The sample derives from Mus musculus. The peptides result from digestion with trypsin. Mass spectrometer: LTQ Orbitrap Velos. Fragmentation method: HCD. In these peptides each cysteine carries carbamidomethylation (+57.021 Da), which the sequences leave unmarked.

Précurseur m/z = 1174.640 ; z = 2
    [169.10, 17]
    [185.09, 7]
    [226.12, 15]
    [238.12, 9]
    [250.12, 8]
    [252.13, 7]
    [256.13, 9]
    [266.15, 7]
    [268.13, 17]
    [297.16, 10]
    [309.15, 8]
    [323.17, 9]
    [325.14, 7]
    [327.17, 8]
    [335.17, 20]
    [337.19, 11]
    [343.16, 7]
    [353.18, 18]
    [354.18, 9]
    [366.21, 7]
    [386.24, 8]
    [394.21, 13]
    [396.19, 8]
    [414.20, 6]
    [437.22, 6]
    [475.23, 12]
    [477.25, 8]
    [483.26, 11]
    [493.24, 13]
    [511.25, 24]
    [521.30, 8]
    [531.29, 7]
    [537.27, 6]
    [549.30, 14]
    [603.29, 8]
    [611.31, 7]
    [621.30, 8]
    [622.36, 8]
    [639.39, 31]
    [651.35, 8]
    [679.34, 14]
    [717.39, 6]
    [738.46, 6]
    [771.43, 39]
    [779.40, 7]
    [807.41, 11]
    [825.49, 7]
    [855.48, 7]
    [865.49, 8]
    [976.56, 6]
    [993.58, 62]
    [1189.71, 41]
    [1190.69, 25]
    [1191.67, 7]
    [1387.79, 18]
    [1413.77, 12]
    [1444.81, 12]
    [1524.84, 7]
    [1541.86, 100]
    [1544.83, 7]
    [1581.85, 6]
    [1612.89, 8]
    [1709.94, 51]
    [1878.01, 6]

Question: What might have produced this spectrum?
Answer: GAPSTGPAPAPGPTPVPASVPRPAAK - 0.99

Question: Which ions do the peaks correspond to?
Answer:
mz,ion
169.10,int. AP
185.09,int. PS
226.12,b3
238.12,int. APS-H2O
252.13,int. PGP
256.13,int. APS
266.15,int. PAP
323.17,int. GPAP
327.17,int. TGPA
337.19,int. PAPA
343.16,int. PSTG
353.18,int. PGPT
386.24,y4
396.19,b5-H2O
414.20,b5
549.30,int. PGPTPV
621.30,b8-H2O
622.36,y6-NH3
639.39,y6
738.46,y7
771.43,y16++
779.40,a10
807.41,b10
825.49,y8
855.48,y18++
976.56,y10-NH3
993.58,y10
1189.71,y12
1387.79,y14
1444.81,y15
1524.84,y16-NH3
1541.86,y16
1612.89,y17
1709.94,y18

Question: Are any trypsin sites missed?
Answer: The peptide contains none.

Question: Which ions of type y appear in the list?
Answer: y4, y6, y7, y8, y10, y12, y14, y15, y16, y17 and y18.

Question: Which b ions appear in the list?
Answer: b3, b5 and b10.

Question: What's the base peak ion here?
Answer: m/z 1541.86 is due to y16, that is, the last 16 residues (PGPTPVPASVPRPAAK), charge 1+.